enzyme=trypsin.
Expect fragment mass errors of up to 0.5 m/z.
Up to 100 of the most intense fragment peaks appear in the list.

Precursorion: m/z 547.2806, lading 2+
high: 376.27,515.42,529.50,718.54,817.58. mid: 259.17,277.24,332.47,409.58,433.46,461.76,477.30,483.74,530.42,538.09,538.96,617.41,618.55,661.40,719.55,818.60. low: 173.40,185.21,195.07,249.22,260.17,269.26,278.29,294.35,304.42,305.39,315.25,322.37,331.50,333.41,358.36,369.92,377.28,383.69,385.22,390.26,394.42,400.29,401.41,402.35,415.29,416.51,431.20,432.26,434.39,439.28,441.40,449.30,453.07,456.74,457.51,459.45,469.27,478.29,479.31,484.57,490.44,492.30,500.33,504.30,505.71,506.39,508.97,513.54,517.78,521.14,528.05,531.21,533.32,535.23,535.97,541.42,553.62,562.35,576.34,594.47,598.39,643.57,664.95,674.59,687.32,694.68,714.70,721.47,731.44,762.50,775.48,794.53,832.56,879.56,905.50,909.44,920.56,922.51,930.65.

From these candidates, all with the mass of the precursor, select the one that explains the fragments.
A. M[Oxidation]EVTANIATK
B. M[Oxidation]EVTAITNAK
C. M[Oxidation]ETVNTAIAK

Option B: M[Oxidation]EVTAITNAK.

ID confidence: 90%
Ion assignments: [(249.22, "a(2)"), (259.17, "b(2)-H2O"), (277.24, "b(2)"), (315.25, "y(3)-NH3"), (332.47, "y(3)"), (376.27, "b(3)"), (377.28, "b(3) 13C"), (409.58, "y(8)++"), (415.29, "y(4)-H2O"), (433.46, "y(4)"), (434.39, "y(4) 13C"), (449.30, "a(4)"), (477.30, "b(4)"), (478.29, "b(4) 13C"), (538.09, "prec-H2O++"), (617.41, "y(6)"), (661.40, "b(6)"), (718.54, "y(7)"), (719.55, "y(7) 13C"), (762.50, "b(7)"), (817.58, "y(8)"), (818.60, "y(8) 13C")]